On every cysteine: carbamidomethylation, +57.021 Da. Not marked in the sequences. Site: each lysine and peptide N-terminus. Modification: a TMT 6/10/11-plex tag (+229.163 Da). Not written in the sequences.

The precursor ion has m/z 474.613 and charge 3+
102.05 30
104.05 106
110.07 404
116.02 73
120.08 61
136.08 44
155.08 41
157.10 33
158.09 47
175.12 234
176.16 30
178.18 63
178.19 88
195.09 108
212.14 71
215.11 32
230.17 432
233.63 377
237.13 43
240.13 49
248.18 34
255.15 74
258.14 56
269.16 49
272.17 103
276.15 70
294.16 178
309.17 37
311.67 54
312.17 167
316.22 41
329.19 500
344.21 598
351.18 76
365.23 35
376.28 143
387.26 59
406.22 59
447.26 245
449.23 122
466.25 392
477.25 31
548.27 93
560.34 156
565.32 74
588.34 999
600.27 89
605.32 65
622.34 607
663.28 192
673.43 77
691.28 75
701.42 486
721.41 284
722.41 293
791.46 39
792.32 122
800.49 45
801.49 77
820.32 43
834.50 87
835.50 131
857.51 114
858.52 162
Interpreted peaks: imm M 104.05; imm H 110.07; int(GP) 155.08; int(VG) 157.10; y(1)-NH3 158.09; y(1) 175.12; int(HG) 195.09; cleaved tag 230.17; y(4)²⁺ 233.63; int(VH) 237.13; y(2)-NH3 255.15; y(2) 272.17; int(GVH) 294.16; y(6)²⁺ 311.67; y(3)-NH3 312.17; a(1) 316.22; y(3) 329.19; b(1) 344.21; int(GVHG) 351.18; a(2) 447.26; y(4)-NH3 449.23; y(4) 466.25; a(3) 560.34; y(5) 565.32; b(3) 588.34; y(6)-NH3 605.32; y(6) 622.34; a(4) 673.43; b(4) 701.42; y(7) 721.41; b(5) 800.49; y(8) 834.50; b(6) 857.51
Proposed peptides:
#1 NMLLVGVHGPR: confident, 99%
PTMs: only the fixed ones | Calculated mass: 1420.8176 Da | Bonds covered: 9 of 10 | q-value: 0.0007 | Organism: Homo sapiens | Termini: one end was not made by the enzyme | Order taken from the database: M2-L3

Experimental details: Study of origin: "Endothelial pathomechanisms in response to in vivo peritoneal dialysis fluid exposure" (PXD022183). Taxonomy: Homo sapiens. Micro-dissected arteriolar rings lysed in urea/thiourea/CHAPS buffer, FASP tryptic digestion, TMT 10-plex labelling, pooled, high-pH reverse-phase offline fractionation, low-pH nano-LC-MS/MS with data-dependent top-15 HCD on Orbitrap. Protease used: trypsin. Recorded with HCD fragmentation (instrument: Q Exactive).